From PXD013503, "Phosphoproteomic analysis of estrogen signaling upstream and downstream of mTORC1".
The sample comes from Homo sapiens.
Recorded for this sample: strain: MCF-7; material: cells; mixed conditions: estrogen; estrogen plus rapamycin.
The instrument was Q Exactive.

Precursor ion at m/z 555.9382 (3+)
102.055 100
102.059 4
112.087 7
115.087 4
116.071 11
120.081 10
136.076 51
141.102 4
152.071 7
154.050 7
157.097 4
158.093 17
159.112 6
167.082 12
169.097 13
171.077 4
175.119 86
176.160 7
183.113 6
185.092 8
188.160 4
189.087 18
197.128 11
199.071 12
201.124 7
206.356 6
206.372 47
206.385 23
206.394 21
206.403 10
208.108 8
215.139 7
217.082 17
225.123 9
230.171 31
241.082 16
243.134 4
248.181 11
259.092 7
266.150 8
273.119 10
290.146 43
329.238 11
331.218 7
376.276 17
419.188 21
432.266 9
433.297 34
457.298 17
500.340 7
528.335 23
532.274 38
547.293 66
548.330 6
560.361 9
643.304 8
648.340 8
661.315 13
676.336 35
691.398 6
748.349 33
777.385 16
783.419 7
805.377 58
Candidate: [TMT6plex]-TTDEELSELEDR
Chance of being right: 99%
PTMs: a TMT 6/10/11-plex tag on the N-terminus | Calculated monoisotopic mass: 1664.7944 Da | Precursor error: -1.0 ppm | Backbone bonds with an ion: 11 of 11 | Precursor neutral mass: 1664.793 Da
Peak annotations: 102.055 (imm(E)); 112.087 (imm(R-NH3)); 158.093 (y1-NH3); 175.119 (y1); 230.171 (tag ion); 273.119 (y2-NH3); 290.146 (y2); 331.218 (b1); 419.188 (y3); 432.266 (b2); 532.274 (y4); 547.293 (b3); 643.304 (y5-H2O); 648.340 (a4); 661.315 (y5); 676.336 (b4); 748.349 (y6); 777.385 (a5); 805.377 (b5)